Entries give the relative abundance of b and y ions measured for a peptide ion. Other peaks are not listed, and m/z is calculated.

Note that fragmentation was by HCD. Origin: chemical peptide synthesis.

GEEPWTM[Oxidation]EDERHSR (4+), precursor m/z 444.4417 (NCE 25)
175.119 : 40 [y1]; 187.071 : 620 [b2]; 278.159 : 40 [y4++]; 316.114 : 80 [b3]
342.680 : 600 [y5++]; 359.158 : 40 [y8+++]; 392.840 : 100 [y9+++]; 399.210 : 20 [y3]
400.194 : 90 [y6++]; 454.867 : 110 [y10+++]; 464.715 : 350 [y7++]; 487.218 : 1000 [y11+++]
530.232 : 20 [y12+++]; 538.233 : 620 [y8++]; 588.757 : 870 [y9++]; 599.246 : 20 [b5]
681.796 : 390 [y10++]; 684.354 : 10 [y5]; 730.323 : 20 [y11++]

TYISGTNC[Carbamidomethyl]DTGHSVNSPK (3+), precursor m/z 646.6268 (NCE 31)
147.113 : 52 [y1]; 244.166 : 190 [y2]; 265.118 : 759 [b2]; 331.198 : 103 [y3]
378.202 : 69 [b3]; 445.241 : 103 [y4]; 465.234 : 17 [b4]; 544.309 : 52 [y5]
601.267 : 69 [y11++]; 631.341 : 155 [y6]; 658.288 : 172 [y12++]; 708.812 : 121 [y13++]
737.323 : 328 [y14++]; 768.400 : 86 [y7]; 780.839 : 1000 [y15++]; 825.421 : 103 [y8]
837.381 : 621 [y16++]; 926.469 : 121 [y9]; 1041.496 : 103 [y10]; 1201.527 : 86 [y11]
1315.570 : 34 [y12]

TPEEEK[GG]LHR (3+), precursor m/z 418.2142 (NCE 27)
156.593 : 24 [y2++]; 175.119 : 268 [y1]; 199.108 : 195 [b2]; 312.178 : 293 [y2]
328.150 : 24 [b3]; 334.204 : 49 [y4++]; 398.725 : 49 [y5++]; 425.262 : 171 [y3]
463.246 : 195 [y6++]; 527.767 : 512 [y7++]; 576.294 : 1000 [y8++]; 667.400 : 73 [y4]
796.442 : 73 [y5]; 925.485 : 122 [y6]; 1054.528 : 49 [y7]

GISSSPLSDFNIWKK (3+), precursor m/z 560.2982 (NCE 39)
147.113 : 620 [y1]; 171.113 : 730 [b2]; 258.145 : 120 [b3]; 275.208 : 510 [y2]
418.245 : 30 [y6++]; 461.287 : 780 [y3]; 519.274 : 110 [y8++]; 574.371 : 150 [y4]
575.816 : 80 [y9++]; 624.343 : 530 [y10++]; 667.859 : 100 [y11++]; 688.414 : 190 [y5]
835.482 : 360 [y6]; 950.509 : 230 [y7]; 1037.542 : 1000 [y8]; 1150.625 : 390 [y9]
1247.678 : 240 [y10]; 1334.710 : 40 [y11]

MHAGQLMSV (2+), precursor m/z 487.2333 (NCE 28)
118.086 : 230 [y1]; 205.118 : 860 [y2]; 269.107 : 120 [b2]; 319.658 : 40 [b6++]
336.159 : 50 [y3]; 340.144 : 70 [b3]; 385.178 : 30 [b7++]; 397.165 : 20 [b4]
428.694 : 70 [b8++]; 525.224 : 310 [b5]; 638.308 : 1000 [b6]; 769.348 : 520 [b7]
856.380 : 140 [b8]

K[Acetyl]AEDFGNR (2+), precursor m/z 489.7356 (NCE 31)
175.119 : 70 [y1]; 242.150 : 330 [b2]; 289.162 : 20 [y2]; 346.183 : 170 [y3]
371.193 : 130 [b3]; 486.219 : 50 [b4]; 493.252 : 610 [y4]; 608.279 : 360 [y5]
737.321 : 1000 [y6]; 808.358 : 760 [y7]

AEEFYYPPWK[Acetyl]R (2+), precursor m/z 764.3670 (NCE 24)
175.119 : 20 [y1]; 201.087 : 80 [b2]; 330.130 : 110 [b3]; 345.224 : 20 [y2]
363.208 : 40 [y5++]; 444.740 : 10 [y6++]; 477.198 : 80 [b4]; 628.357 : 60 [y4]
640.261 : 120 [b5]; 725.409 : 1000 [y5]; 803.325 : 130 [b6]; 888.473 : 330 [y6]
1051.536 : 180 [y7]; 1198.604 : 70 [y8]; 1327.647 : 20 [y9]; 1353.615 : 10 [b10]

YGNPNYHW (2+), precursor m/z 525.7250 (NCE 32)
205.097 : 190 [y1]; 221.092 : 600 [b2]; 335.135 : 210 [b3]; 342.156 : 680 [y2]
358.661 : 290 [y5++]; 415.683 : 40 [y6++]; 432.188 : 30 [b4]; 505.219 : 200 [y3]
546.231 : 60 [b5]; 619.262 : 130 [y4]; 716.315 : 1000 [y5]; 830.358 : 160 [y6]
887.379 : 330 [y7]

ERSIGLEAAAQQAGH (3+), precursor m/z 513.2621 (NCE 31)
156.077 : 370 [y1]; 213.098 : 350 [y2]; 270.630 : 110 [y5++]; 284.135 : 440 [y3]
286.151 : 30 [b2]; 306.148 : 190 [y6++]; 328.690 : 60 [b6++]; 341.667 : 90 [y7++]
373.183 : 20 [b3]; 377.186 : 50 [y8++]; 393.211 : 300 [b7++]; 412.194 : 360 [y4]
428.730 : 420 [b8++]; 464.248 : 120 [b9++]; 486.267 : 90 [b4]; 499.767 : 20 [b10++]
540.253 : 350 [y5]; 543.289 : 510 [b5]; 611.290 : 940 [y6]; 656.373 : 740 [b6]
682.327 : 540 [y7]; 753.364 : 340 [y8]; 785.415 : 1000 [b7]; 856.452 : 600 [b8]
882.406 : 60 [y9]; 927.489 : 250 [b9]; 998.527 : 90 [b10]; 1126.585 : 20 [b11]

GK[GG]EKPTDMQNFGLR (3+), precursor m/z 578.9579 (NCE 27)
175.119 : 90 [y1]; 246.650 : 20 [y4++]; 288.203 : 30 [y2]; 300.167 : 140 [b2]
303.672 : 20 [y5++]; 327.682 : 10 [b5++]; 345.224 : 350 [y3]; 367.701 : 50 [y6++]
378.206 : 20 [b6++]; 429.209 : 100 [b3]; 433.221 : 70 [y7++]; 435.719 : 220 [b7++]
492.293 : 450 [y4]; 501.240 : 190 [b8++]; 557.304 : 70 [b4]; 565.269 : 220 [b9++]
589.785 : 200 [y10++]; 606.336 : 1000 [y5]; 622.290 : 100 [b10++]; 653.832 : 100 [y11++]
695.825 : 50 [b11++]; 718.354 : 270 [y12++]; 724.335 : 20 [b12++]; 734.394 : 470 [y6]
755.405 : 50 [b6]; 839.422 : 20 [y13++]; 865.435 : 120 [y7]; 870.432 : 270 [b7]
980.462 : 60 [y8]; 1001.472 : 190 [b8]; 1081.510 : 30 [y9]; 1129.531 : 50 [b9]
1178.562 : 80 [y10]

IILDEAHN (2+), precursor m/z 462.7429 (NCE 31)
133.061 : 20 [y1]; 227.175 : 320 [b2]; 270.120 : 640 [y2]; 341.157 : 190 [y3]
349.659 : 20 [y6++]; 470.199 : 130 [y4]; 585.226 : 290 [y5]; 698.310 : 1000 [y6]
811.394 : 170 [y7]

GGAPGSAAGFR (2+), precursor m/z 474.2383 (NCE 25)
186.087 : 30 [b3]; 379.209 : 20 [y3]; 381.698 : 1000 [y8++]; 417.217 : 50 [y9++]
450.246 : 30 [y4]; 521.283 : 30 [y5]; 608.315 : 40 [y6]; 665.337 : 80 [y7]
762.389 : 130 [y8]